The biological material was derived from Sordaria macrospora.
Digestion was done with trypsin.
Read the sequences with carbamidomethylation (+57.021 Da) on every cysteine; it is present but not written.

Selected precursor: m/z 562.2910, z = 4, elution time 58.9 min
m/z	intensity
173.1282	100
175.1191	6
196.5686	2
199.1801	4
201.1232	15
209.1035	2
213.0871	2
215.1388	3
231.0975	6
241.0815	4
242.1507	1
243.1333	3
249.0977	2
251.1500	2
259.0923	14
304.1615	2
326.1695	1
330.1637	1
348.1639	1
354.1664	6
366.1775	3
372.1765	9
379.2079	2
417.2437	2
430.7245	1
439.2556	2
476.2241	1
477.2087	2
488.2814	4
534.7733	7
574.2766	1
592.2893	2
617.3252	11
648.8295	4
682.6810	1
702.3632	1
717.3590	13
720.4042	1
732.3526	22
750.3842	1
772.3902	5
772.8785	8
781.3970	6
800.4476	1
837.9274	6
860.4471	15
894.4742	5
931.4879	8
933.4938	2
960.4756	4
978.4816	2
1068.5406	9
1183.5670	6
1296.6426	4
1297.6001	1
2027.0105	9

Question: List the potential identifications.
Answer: SIEELIQHLDHAKDEAIER (firm, 99%)

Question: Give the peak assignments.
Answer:
173.1282 → a2
175.1191 → y1
201.1232 → b2
209.1035 → internal-HA
215.1388 → internal-IE-CO
231.0975 → internal-EE-CO
241.0815 → internal-EE-H2O
242.1507 → internal-IQ
243.1333 → internal-IE
251.1500 → internal-HL
259.0923 → internal-EE
304.1615 → y2
330.1637 → b3
354.1664 → internal-IEE-H2O
366.1775 → internal-HLD
372.1765 → internal-IEE
379.2079 → internal-IQH
417.2437 → y3
430.7245 → y7 2+
488.2814 → y4
534.7733 → y9 2+
592.2893 → y10 2+
617.3252 → y5
648.8295 → y11 2+
682.6810 → y17 3+
717.3590 → y12 2+
732.3526 → y6
772.3902 → y13-H2O 2+
772.8785 → y13-NH3 2+
781.3970 → y13 2+
837.9274 → y14 2+
860.4471 → y7
894.4742 → y15 2+
931.4879 → y8
1068.5406 → y9
1183.5670 → y10
1296.6426 → y11

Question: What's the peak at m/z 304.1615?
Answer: m/z 304.1615 = y2; the last 2 residues (ER), charge 1+.

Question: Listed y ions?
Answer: y1, y2, y3, y4, y5, y6, y7, y8, y9, y10, y11, y12, y13, y14, y15 and y17.

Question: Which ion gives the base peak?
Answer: m/z 173.1282, ion a2, the first 2 residues (SI), charge 1+, minus CO.

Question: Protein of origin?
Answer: Structural maintenance of chromosomes protein (SMACR_01999, A0A8S8ZS30), residues 998 to 1016.